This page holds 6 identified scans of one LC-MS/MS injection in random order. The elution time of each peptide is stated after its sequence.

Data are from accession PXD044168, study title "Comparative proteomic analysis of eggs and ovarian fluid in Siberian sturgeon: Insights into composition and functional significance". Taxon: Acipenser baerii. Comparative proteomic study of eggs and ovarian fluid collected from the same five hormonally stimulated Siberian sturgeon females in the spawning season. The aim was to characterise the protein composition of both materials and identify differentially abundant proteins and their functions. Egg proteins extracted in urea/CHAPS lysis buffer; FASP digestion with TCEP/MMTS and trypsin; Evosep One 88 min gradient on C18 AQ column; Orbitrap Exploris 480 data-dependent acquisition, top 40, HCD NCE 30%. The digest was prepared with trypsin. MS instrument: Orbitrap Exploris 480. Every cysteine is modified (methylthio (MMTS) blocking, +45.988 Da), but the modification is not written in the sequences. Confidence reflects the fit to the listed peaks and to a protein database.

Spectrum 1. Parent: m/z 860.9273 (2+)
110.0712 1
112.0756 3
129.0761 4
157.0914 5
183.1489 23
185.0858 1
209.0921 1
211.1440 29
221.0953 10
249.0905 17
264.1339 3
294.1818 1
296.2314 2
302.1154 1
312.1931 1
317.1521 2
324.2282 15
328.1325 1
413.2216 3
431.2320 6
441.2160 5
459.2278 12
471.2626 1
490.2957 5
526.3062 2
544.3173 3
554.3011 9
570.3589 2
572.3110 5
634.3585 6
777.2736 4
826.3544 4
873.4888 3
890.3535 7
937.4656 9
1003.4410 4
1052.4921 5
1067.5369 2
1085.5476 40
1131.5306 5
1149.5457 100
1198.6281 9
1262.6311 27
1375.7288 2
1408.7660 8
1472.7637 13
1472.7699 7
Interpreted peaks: internal PI-CO 183.15; internal PI 211.14; a2 221.10; b2 249.09; internal TPI-H2O 294.18; internal TPI 312.19; internal PIL 324.23; b3-H2O 328.13; a4 431.23; b4-H2O 441.22; b4 459.23; a5 544.32; b5-H2O 554.30; y5-CH4SO 570.36; b5 572.31; y5 634.36; y8 937.47; y9 1052.49; y10-CH4SO 1085.55; y10-H2O 1131.53; y10 1149.55; y11-CH4SO 1198.63; y11 1262.63; y13-CH4SO 1408.77; y13 1472.76
Putative peptide: M(+15.99)TPILPDSTDM(+15.99)NILK, probability 0.99
Retention time: 48.5 min

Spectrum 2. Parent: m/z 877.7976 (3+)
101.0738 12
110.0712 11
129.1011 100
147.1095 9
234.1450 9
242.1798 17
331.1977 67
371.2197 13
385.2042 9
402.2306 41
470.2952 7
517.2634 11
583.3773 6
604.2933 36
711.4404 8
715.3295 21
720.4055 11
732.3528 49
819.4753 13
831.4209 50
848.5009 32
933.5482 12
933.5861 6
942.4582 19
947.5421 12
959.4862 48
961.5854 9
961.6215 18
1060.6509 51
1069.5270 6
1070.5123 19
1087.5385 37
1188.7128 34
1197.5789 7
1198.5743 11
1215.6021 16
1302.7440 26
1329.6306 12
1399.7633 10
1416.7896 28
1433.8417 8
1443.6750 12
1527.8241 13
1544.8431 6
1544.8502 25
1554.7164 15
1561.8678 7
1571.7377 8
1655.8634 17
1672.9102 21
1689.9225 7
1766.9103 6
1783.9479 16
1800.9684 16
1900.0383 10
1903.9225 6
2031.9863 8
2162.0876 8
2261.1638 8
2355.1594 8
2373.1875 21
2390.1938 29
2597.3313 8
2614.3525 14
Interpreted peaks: H immonium 110.07; y1-H2O 129.10; y2 234.15; y3 331.20; y4-NH3 385.20; y4 402.23; b4 470.30; y5 517.26; b5 583.38; y6 604.29; b6 711.44; y7-NH3 715.33; y7 732.35; y8 831.42; b7 848.50; a8 933.59; y9-NH3 942.46; y9 959.49; b8 961.59; b9 1060.65; y10-H2O 1069.53; y10-NH3 1070.51; y10 1087.54; b10 1188.71; y11-H2O 1197.58; y11-NH3 1198.57; y11 1215.60; b11 1302.74; y12 1329.63; b12-NH3 1399.76; b12 1416.79; y13 1443.68; b13-NH3 1527.82; b13 1544.85; y14-NH3 1554.72; y14 1571.74; b14-NH3 1655.86; b14 1672.91; b15-NH3 1783.95; b15 1800.97; b16 1900.04; y17-NH3 1903.92; y18-NH3 2031.99; y19 2162.09; y20 2261.16; y21-NH3 2373.19; y21 2390.19
Putative peptide: IKEVLQHLVQNNQQQVQSDAPSK, probability 0.99
Retention time: 29.6 min

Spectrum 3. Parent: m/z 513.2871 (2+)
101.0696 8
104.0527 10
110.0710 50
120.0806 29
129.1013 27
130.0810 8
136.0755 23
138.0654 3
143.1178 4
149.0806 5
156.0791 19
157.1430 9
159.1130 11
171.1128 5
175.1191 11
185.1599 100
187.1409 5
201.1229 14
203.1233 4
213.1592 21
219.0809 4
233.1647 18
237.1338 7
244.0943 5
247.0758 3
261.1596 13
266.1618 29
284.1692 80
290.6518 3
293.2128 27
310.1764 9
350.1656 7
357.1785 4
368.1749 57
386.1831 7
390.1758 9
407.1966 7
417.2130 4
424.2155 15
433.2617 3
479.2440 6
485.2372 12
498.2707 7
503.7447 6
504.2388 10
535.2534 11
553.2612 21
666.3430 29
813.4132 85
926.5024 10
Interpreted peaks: F immonium 120.08; y1-H2O 129.10; Y immonium 136.08; b2 213.16; y2 310.18; internal LEN 357.18; y3-NH3 407.20; y3 424.22; y4-H2O 535.25; y4 553.26; y5 666.34; y6 813.41; y7 926.50
Putative peptide: VIFLENYK, probability 0.99
Retention time: 48.9 min

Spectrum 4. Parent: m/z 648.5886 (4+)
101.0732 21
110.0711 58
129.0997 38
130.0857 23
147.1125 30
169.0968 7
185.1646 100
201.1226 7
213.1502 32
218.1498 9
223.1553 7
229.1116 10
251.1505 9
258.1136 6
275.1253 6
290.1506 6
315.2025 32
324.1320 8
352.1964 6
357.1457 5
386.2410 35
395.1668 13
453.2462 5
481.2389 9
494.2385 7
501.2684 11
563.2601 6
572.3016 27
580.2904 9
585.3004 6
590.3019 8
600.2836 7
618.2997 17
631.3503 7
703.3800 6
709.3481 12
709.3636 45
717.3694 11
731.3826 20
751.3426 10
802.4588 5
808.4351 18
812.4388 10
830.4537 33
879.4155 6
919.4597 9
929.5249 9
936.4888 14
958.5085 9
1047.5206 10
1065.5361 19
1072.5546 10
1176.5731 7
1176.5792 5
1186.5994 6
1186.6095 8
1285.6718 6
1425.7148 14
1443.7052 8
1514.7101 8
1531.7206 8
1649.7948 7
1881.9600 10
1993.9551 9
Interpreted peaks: H immonium 110.07; y1-NH3 130.09; y1 147.11; internal AP 169.10; a2 185.16; y2-NH3 201.12; y2 218.15; internal LH-CO 223.16; internal LH 251.15; internal HH 275.13; y3 315.20; internal HAD 324.13; internal TLH 352.20; y4 386.24; internal HADA 395.17; internal ETLH 481.24; internal EQVH 494.24; y5 501.27; y6 572.30; y7 709.36; a7 802.46; y8 808.44; b7-H2O 812.44; b7 830.45; y9-NH3 919.46; y9 936.49; y10-H2O 1047.52; y10 1065.54; y11-NH3 1176.57; y14-H2O 1531.72
Putative peptide: IVETLHHLVQNNQEQVHADAPAK, probability 0.99
Retention time: 26.1 min

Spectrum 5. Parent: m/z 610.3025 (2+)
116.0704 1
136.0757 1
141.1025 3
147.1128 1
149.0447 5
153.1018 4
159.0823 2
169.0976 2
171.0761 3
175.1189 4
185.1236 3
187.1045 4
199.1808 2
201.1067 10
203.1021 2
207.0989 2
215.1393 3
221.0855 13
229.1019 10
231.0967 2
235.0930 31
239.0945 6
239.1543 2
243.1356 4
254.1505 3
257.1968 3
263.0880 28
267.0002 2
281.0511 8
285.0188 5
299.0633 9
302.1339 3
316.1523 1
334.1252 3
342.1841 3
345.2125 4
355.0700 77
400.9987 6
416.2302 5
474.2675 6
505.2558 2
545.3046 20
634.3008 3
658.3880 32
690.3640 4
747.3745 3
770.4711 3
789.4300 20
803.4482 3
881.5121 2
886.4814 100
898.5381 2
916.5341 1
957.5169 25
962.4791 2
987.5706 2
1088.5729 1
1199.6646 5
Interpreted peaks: internal AP-CO 141.10; internal AP 169.10; y1 175.12; internal PM-CO 201.11; internal PM 229.10; a2 235.09; b2 263.09; b3 334.13; internal PML 342.18; y4 474.27; y5 545.30; y6 658.39; y7 789.43; y8 886.48; y9 957.52
Putative peptide: CLAPMLAEAVR, probability 0.99
Retention time: 62.5 min

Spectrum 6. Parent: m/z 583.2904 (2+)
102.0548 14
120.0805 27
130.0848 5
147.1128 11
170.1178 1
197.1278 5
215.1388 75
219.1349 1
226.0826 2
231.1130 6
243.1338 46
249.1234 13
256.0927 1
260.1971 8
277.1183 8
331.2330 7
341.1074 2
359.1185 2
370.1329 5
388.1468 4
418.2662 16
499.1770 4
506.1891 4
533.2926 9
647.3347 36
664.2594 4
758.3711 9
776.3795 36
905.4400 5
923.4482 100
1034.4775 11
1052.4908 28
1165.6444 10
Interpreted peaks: E immonium 102.05; F immonium 120.08; y1-NH3 130.08; y1 147.11; a2 215.14; b2 243.13; internal EF-CO 249.12; y2 260.20; internal EF 277.12; y3 331.23; internal END-H2O 341.11; internal END 359.12; internal NDSA 388.15; y4 418.27; internal FEND 506.19; y5 533.29; y6 647.33; y7-H2O 758.37; y7 776.38; y8-H2O 905.44; y8 923.45; y9-H2O 1034.48; y9 1052.49
Putative peptide: LEFENDSALK, probability 0.99
Retention time: 35.3 min